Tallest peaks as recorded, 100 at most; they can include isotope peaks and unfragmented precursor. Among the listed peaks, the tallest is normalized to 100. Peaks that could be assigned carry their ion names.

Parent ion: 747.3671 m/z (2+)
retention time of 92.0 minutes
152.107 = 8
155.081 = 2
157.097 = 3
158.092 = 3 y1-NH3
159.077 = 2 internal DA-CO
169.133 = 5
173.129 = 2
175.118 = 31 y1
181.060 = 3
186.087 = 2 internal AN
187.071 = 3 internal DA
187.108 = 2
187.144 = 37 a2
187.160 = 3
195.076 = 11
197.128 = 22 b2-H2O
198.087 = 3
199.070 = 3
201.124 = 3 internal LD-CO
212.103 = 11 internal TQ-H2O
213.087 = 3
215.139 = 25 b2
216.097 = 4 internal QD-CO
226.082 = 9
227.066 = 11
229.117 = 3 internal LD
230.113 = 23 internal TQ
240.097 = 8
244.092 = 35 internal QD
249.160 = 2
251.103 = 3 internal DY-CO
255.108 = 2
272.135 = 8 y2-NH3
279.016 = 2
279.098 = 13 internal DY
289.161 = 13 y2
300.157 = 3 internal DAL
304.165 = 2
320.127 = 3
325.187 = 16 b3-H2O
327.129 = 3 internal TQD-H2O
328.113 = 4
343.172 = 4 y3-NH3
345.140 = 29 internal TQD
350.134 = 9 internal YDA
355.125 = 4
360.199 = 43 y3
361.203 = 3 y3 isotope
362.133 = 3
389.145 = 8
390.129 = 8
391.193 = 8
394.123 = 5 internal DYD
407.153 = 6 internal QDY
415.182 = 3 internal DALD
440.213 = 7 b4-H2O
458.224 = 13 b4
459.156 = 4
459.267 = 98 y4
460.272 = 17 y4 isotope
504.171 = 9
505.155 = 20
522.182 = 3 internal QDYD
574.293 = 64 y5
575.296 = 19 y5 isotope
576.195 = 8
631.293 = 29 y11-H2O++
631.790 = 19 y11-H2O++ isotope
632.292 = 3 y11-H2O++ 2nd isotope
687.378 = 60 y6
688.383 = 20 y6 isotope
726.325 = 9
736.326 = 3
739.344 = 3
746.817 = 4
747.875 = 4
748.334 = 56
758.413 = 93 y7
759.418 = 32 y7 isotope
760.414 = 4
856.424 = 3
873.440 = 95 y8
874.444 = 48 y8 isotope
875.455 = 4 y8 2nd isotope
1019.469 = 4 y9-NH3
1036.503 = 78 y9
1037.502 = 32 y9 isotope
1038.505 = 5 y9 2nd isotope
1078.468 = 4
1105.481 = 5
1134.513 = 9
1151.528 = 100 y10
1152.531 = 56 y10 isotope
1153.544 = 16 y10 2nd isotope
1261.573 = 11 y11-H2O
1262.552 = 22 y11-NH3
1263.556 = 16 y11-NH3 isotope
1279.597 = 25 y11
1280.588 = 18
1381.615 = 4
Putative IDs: {"LTQDYDALDVANR": 0.99}
Mods: none | Formula: C63H100N18O24 | Theoretical neutral mass: 1492.7158 Da | Precursor error: +2.6 ppm | Intensity explained: 83% | Bonds covered: 11 of 12

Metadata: Enzyme used for proteolysis: trypsin. The mass spectrometer used for acquisition was Orbitrap Fusion.